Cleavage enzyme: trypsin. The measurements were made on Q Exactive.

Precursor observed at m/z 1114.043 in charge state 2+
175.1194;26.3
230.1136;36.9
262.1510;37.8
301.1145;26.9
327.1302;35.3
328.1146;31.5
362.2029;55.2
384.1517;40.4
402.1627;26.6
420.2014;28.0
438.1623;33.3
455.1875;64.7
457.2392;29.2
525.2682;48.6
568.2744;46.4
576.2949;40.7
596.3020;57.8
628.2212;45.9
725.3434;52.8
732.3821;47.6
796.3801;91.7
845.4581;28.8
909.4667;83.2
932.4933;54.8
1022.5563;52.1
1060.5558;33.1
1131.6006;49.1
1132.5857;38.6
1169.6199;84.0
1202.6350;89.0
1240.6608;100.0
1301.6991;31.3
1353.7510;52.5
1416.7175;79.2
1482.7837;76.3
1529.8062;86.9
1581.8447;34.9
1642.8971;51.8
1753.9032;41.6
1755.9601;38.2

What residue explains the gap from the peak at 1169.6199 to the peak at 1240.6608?
A residue mass of 71.0371, that of alanine (A), matches the observed gap of 71.0409.

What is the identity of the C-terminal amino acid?
Lysine, i.e. K.

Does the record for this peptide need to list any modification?
Nope.

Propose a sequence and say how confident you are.
EDTQGDVELAFLLAEAYSQK [99%]

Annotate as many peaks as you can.
1240.6608 is y11, 796.3801 is y7, 1169.6199 is y10, 909.4667 is y8, 1482.7837 is y13, 596.3020 is y5, 362.2029 is y3, 932.4933 is y17-H2O(2+), 725.3434 is y6, 1353.7510 is y12, 1022.5563 is y9, 525.2682 is y4, 628.2212 is b6-H2O, 1753.9032 is y16, 230.1136 is TQ internal, 1581.8447 is y14, 328.1146 is b3-H2O, 301.1145 is QGD internal, 402.1627 is DTQG internal
Probably co-isolated: QSGQALLLDVAAQSLGVGVMGGR, charge 2, m/z 1114.10; its peaks: 175.1194 is y1, 420.2014 is y4, 576.2949 is y6, 732.3821 is y8, 1060.5558 is y11, 1131.6006 is y12, 1202.6350 is y13, 1301.6991 is y14, 1416.7175 is y15, 1529.8062 is y16, 1642.8971 is y17